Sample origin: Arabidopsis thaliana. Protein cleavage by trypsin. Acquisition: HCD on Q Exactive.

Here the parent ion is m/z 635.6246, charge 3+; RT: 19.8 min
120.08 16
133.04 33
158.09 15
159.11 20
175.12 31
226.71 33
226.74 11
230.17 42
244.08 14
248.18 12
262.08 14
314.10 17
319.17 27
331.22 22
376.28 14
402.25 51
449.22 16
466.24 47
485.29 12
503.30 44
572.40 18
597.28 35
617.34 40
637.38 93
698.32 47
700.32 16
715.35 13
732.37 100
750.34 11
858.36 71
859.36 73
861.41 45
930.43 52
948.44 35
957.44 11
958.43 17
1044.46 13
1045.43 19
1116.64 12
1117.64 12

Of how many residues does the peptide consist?
Its length is 15 residues.

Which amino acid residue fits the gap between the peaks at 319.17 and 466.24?
The gap comes to 147.07. The residue that fits is phenylalanine (F), residue mass 147.07.

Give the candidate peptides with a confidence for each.
[TMT6plex]-TATNDESVC[Carbamidomethyl]TMFGSR
ID confidence: very strong, 99%

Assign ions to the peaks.
imm F 120.08; imm C(cam) 133.04; y1-NH3 158.09; y1 175.12; tag ion 230.17; internal-C[Carbamidomethyl]T-H2O 244.08; internal-C[Carbamidomethyl]T 262.08; y3 319.17; b1 331.22; b2 402.25; y4-NH3 449.22; y4 466.24; b3-H2O 485.29; b3 503.30; y5 597.28; b4 617.34; y6 698.32; b5 732.37; y7 858.36; y7 iso1 859.36; b6 861.41; b7-H2O 930.43; b7 948.44; y9 1044.46

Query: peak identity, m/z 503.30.
At m/z 503.30 the ion is b3, which denotes the first 3 residues (TAT), charge 1+.